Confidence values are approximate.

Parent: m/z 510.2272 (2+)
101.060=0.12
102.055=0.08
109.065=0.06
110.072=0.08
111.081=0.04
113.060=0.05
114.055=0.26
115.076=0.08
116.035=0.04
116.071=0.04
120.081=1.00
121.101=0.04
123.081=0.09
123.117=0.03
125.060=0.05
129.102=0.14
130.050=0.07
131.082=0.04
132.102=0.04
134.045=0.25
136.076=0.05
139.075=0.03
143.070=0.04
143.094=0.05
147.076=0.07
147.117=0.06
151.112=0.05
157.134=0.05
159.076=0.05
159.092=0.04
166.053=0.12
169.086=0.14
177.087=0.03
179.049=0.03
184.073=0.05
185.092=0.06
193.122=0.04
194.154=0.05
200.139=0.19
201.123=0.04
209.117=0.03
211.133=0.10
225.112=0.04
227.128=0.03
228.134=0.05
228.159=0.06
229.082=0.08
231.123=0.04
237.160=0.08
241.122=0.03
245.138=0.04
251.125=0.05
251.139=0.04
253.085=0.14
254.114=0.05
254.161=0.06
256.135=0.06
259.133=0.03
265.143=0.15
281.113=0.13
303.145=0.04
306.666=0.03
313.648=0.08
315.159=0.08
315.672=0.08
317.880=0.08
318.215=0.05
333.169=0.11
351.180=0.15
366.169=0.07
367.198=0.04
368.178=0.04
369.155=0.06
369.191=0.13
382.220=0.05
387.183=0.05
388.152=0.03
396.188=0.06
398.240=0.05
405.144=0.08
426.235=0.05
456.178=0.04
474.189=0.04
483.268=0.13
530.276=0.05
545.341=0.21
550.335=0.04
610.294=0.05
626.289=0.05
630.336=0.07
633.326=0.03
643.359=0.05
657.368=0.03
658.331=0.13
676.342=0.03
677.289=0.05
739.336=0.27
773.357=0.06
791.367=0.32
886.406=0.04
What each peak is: y1 134.045; y2 281.113; y6 791.367; y6++ 396.188; b1 114.055; b2 229.082; b5 610.294; b6 739.336; b7 886.406; y1-H2O 116.035; y5-NH3 677.289; y6-H2O 773.357; y6-H2O++ 387.183; int. DPR 369.191; int. PRQ 382.220; int. PRQEF 658.331; immonium E 102.055; immonium F 120.081
First choice: (+42.01)-ADPRQEFD
Confidence: confident, 98%
Formula: C43H62N12O17
Theoretical neutral mass: 1018.4356 Da
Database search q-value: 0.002
Protein: Microtubule-associated protein tau (Mapt, P10637)
Protein positions: 2-9
Species: Mus musculus
Neutral mass: 1018.440 Da
Order not shown by the fragments: P3-Q5

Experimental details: The sample comes from Mus musculus. Peptidome map of seven metabolically active mouse tissues (liver, muscle, ileum, brain, pancreas, epididymal and subcutaneous fat) from four diabetes-research mouse groups: leptin receptor-deficient db/db versus db/+ on C57BL/KS, and C57BL/6J on low-fat versus high-fat diet, with 12 animals per group. The data were used to train a machine learning model that ranks candidate bioactive peptides, some of which were then tested for function. Take into account that no protease digestion was applied to these peptides. Tandem mass spectra were obtained by HCD.